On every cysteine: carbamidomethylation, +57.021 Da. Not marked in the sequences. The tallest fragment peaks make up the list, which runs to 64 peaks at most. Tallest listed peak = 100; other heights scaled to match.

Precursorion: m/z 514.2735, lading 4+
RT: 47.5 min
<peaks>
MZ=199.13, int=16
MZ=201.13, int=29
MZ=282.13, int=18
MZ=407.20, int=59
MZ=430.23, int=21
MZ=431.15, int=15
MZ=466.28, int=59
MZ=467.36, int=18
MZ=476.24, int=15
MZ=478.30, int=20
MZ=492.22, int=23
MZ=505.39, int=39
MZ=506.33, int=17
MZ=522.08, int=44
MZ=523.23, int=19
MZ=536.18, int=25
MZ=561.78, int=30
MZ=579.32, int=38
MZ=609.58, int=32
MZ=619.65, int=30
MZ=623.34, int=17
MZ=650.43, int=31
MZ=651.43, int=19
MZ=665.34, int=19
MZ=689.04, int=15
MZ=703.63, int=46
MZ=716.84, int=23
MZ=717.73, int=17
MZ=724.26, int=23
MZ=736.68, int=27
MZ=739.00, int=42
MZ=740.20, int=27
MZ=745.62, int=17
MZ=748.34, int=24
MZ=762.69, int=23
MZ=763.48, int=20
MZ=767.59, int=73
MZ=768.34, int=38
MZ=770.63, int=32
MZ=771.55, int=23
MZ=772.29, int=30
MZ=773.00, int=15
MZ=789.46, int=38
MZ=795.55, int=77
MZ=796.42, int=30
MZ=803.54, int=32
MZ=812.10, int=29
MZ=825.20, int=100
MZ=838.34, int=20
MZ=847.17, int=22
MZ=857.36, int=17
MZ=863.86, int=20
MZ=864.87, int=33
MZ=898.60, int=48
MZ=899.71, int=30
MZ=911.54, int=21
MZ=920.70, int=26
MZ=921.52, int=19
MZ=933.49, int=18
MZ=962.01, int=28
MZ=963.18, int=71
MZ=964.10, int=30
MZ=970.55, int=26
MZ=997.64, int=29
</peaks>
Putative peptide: VVLHIASPVHFNTTDFEK
Estimated probability: 99%
Modified residues: none; Calculated monoisotopic mass: 2053.0633 Da; Error: +0.8 ppm; Intensity explained: 49%; Order not fixed by the main ion series: S7-V9, H10-F11
Annotation: {"803.54": "y14^2", "407.20": "z3", "522.08": "z4", "623.34": "z5", "724.26": "z6", "838.34": "z7", "561.78": "z9^2", "703.63": "z12^2", "739.00": "z13^2", "795.55": "z14^2", "863.86": "z15^2", "920.70": "z16^2", "199.13": "b2", "466.28": "c4", "579.32": "c5", "650.43": "c6", "933.49": "c9", "609.58": "c11^2", "716.84": "c13^2", "767.59": "c14^2", "825.20": "c15^2", "898.60": "c16^2", "963.18": "c17^2"}

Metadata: This sample is of Saccharomyces cerevisiae origin. The sample: material: chromatin fraction. Protease: trypsin. Fragment spectra were generated by EThcD and measured on Orbitrap Fusion. Fragment tolerance: 0.5 m/z.